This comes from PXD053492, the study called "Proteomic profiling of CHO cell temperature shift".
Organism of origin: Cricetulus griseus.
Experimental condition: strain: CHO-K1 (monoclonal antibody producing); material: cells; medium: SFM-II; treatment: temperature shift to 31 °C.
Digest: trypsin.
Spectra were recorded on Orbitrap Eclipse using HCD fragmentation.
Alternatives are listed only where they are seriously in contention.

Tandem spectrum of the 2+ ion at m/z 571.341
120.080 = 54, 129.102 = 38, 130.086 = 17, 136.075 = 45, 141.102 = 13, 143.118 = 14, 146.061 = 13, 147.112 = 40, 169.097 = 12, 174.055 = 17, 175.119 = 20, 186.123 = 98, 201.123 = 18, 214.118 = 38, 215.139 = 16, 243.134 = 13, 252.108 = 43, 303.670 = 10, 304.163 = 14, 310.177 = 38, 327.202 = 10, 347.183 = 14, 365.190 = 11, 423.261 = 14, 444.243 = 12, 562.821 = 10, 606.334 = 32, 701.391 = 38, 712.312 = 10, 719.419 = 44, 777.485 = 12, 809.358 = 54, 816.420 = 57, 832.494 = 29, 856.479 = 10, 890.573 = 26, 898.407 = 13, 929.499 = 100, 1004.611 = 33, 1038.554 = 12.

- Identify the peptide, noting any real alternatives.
  HNLLQILYK (prob. 0.99)

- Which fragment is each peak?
  136.075 is imm Y; 719.419 is b6; 252.108 is b2; 147.112 is y1; 129.102 is y1-H2O; 310.177 is y2; 1004.611 is y8; 606.334 is b5; 832.494 is b7; 890.573 is y7; 130.086 is y1-NH3; 423.261 is y3; 347.183 is b3-H2O; 777.485 is y6; 365.190 is b3; 562.821 is prec-NH3++; 303.670 is b5++